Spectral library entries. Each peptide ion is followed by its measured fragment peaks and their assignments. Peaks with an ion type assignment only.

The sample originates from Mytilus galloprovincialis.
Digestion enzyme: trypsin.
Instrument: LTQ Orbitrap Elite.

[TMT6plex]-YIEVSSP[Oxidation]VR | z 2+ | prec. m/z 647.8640
136.076|4 imm Y
158.092|4 y1-NH3+
175.119|28 y1+
230.170|100 whole tag
257.161|4 y2-NH3+
274.187|3 y2+
365.238|14 a1+
370.209|35 y3-NH3+
387.235|7 y3+
393.233|22 b1+
457.241|4 y4-NH3+
474.269|5 y4+
478.325|5 a2+
506.318|12 b2+
561.302|6 y5+
607.369|4 a3+
635.361|49 b3+
642.360|3 y6-H2O+
660.368|22 y6+
706.434|4 a4+
734.430|25 b4+
789.414|16 y7+
803.452|6 b5-H2O+
821.462|21 b5+
880.500|7 a6+
890.487|9 b6-H2O+
902.492|21 y8+
908.495|12 b6+
Chance of being right: 0.90

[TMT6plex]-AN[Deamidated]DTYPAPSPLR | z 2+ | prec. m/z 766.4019
136.076|17 imm Y
141.102|8 int. PA-CO
169.097|8 int. PA
175.119|31 y1+
183.149|13 int. PL-CO
185.092|6 int. PS
211.144|7 int. PL
230.170|40 whole tag
271.176|5 y2-NH3+
273.213|8 a1+
301.207|8 b1+
353.182|10 int. PAPS
368.229|46 y3-NH3+
385.256|13 y3+
416.234|21 b2+
531.261|58 b3+
552.314|19 y5-NH3+
569.341|17 y5+
604.312|6 a4+
632.308|56 b4+
640.374|5 y6+
720.403|12 y7-NH3+
737.430|59 y7+
795.372|88 b5+
883.461|4 y8-NH3+
892.423|16 b6+
900.491|15 y8+
935.463|13 a7+
963.463|59 b7+
984.507|5 y9-NH3+
1001.541|100 y9+
1116.564|41 y10+
1147.546|11 b9+
1231.598|34 y11+
Chance of being right: 0.99

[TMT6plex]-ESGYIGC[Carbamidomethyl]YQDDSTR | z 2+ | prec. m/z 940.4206
133.043|10 imm C(cam)
136.076|29 imm Y
158.092|11 y1-NH3+
175.119|34 y1+
230.170|57 whole tag
259.139|12 y2-NH3+
276.166|7 y2+
292.129|10 int. YQ
331.217|28 a1+
359.212|29 b1+
363.198|99 y3+
418.250|11 a2+
446.245|20 b2+
478.225|78 y4+
503.265|41 b3+
593.251|12 y5+
638.334|80 a4+
666.330|100 b4+
721.307|8 y6+
751.413|13 a5+
779.415|39 b5+
836.435|33 b6+
884.367|13 y7+
968.472|35 a7+
996.465|39 b7+
1044.405|8 y8+
1101.426|57 y9+
1131.525|13 a8+
1159.515|12 b8+
1214.496|29 y10+
1287.578|11 b9+
1377.560|17 y11+
1402.611|14 b10+
1434.590|33 y12+
1521.626|45 y13+
Chance of being right: 0.99

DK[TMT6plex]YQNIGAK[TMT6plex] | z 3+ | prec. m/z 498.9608
101.071|12 imm Q
136.075|63 imm Y
230.170|50 whole tag
243.110|3 int. QN
292.130|4 int. YQ
376.275|27 y1+
447.312|14 y2+
473.292|75 b2+
504.334|100 y3+
521.331|4 int. K[TMT6plex]Y
608.359|12 a3+
617.417|11 y4+
636.355|24 b3+
714.433|3 y5-NH3+
731.460|13 y5+
736.420|6 a4+
764.416|18 b4+
878.455|16 b5+
Chance of being right: 0.99